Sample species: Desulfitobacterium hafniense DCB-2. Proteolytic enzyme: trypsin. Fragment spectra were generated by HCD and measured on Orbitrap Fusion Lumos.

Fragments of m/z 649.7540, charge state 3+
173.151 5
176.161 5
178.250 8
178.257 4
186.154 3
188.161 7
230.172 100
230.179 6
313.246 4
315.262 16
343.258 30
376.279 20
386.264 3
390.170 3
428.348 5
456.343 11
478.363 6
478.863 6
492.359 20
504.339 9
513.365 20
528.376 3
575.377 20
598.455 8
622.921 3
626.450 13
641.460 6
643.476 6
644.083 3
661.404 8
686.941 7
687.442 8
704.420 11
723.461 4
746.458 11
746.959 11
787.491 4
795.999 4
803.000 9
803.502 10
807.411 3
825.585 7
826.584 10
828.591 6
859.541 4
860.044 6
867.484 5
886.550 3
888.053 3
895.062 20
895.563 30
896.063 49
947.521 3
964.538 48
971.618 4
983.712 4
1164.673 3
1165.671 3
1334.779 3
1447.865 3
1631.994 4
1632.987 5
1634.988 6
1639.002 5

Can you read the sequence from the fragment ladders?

The precursor, m/z 649.7540 with charge state 3+, has neutral mass 1946.240 Da.

Beginning at water plus a proton (19.018), read the y ions from the C-terminus:
y1 376.279: +357.261 = K(+229.16)
y2 504.339: +128.060 = Q
y3 575.377: +71.038 = A
y4 704.420: +129.043 = E
y5 867.484: +163.064 = Y
y6 964.538: +97.054 = P
End of the y ladder to MH+: 982.71 = an open gap

The b series is read from the N-terminus and starts from a proton (1.007):
b1 343.258: +342.251 = L/I with the terminal +229.16
b2 456.343: +113.085 = L/I
b3 513.365: +57.022 = G
b4 626.450: +113.085 = L/I
b5 983.712: +357.262 = K(+229.16)

Sequence matched: [+229.1629]-LLGIK[+229.1629]PYEAQK[+229.1629] (theoretical mass 1946.217 Da). Telling L from I takes more than these masses.

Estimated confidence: 0.99
Interpreted peaks: 376.279 y1, 504.339 y2, 575.377 y3, 704.420 y4, 867.484 y5, 964.538 y6, 661.404 y7(2+), 746.458 y9(2+), 803.000 y10(2+), 343.258 b1, 456.343 b2, 513.365 b3, 626.450 b4, 983.712 b5, 492.359 b5(2+), 686.941 b8(2+), 947.521 y6-17, 315.262 a1, 428.348 a2, 598.455 a4, 644.083 parent-17(3+), 390.170 internal PYE, 528.376 internal GIK[+229.1629], 641.460 internal LGIK[+229.1629], 230.172 cleaved tag, 687.442 b8(2+) isotope, 746.959 y9(2+) isotope, 803.502 y10(2+) isotope